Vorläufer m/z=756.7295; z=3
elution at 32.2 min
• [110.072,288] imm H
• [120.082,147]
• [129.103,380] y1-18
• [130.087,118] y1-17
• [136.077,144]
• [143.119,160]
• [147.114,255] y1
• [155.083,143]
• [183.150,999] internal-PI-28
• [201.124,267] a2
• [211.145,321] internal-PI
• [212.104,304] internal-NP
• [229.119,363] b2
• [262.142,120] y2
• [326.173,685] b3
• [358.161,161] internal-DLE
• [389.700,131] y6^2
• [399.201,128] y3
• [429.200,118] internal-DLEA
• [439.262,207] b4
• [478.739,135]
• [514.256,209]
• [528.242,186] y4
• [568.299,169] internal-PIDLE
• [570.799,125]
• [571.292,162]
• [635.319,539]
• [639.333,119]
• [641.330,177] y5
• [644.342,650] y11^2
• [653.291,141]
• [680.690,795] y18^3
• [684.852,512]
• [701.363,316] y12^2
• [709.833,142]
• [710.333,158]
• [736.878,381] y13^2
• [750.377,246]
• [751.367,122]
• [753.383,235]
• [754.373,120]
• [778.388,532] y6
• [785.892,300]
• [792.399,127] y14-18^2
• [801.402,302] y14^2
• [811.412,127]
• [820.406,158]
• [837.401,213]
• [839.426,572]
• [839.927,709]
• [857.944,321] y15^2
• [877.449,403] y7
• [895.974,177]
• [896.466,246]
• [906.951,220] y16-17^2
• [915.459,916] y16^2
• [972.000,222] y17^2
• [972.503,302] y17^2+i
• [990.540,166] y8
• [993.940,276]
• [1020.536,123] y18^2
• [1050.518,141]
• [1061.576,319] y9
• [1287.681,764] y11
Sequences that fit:
#1 LDPIDLEANPEAIVHIEHDK (prob. 99%)
Intensity explained: 65%
Source protein: Universal stress protein UspA (C3Y92_00975, A0A4P6HHC7)
Protein positions: 48-67
Order taken from the database: L1-D2, P10-E11

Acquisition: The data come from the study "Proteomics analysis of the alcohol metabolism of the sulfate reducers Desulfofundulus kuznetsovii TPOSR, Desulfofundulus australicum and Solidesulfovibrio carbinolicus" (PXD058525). Recorded for this sample: material: cells; genotype: wild type; treatment: electron donor: methanol; dose: 20 mM; medium: sulfate basal medium with cobalt and vitamin B12; time: mid-exponential phase. Digestion of the proteins employed trypsin. The spectra come from Orbitrap Exploris 480, and fragmentation was by HCD.